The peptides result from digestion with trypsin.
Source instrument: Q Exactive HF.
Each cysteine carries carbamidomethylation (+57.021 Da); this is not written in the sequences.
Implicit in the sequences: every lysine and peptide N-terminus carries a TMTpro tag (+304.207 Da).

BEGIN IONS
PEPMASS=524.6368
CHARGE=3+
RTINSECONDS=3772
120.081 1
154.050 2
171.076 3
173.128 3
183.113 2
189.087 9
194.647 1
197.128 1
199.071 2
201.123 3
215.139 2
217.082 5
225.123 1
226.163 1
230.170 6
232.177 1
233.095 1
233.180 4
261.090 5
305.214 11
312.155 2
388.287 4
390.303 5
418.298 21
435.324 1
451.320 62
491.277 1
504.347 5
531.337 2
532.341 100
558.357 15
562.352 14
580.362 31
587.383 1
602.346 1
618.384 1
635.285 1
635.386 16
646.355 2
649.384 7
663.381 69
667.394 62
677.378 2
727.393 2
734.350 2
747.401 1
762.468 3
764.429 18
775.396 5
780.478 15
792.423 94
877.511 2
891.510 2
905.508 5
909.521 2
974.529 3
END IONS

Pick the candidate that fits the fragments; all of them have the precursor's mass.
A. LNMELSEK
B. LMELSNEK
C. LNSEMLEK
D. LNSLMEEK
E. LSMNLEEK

Chosen: A (LNMELSEK). b and y ions with a match: 11 for A, 4 for B, 5 for C, 5 for D and 4 for E.

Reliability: confident
Marked peaks: 173.13 LS-CO internal, 183.11 LS-H2O internal, 189.09 SE-CO internal, 199.07 SE-H2O internal, 201.12 LS internal, 217.08 SE internal, 226.16 y1 2+, 233.10 ME-CO internal, 261.09 ME internal, 305.21 cleaved tag, 390.30 a1, 418.30 b1, 451.32 y1, 504.35 a2, 532.34 b2, 562.35 y2-H2O, 580.36 y2, 635.39 a3, 646.36 b3-NH3, 649.38 y3-H2O, 663.38 b3, 667.39 y3, 762.47 y4-H2O, 764.43 a4, 775.40 b4-NH3, 780.48 y4, 792.42 b4, 877.51 a5, 891.51 y5-H2O, 905.51 b5, 909.52 y5, 974.53 b6-H2O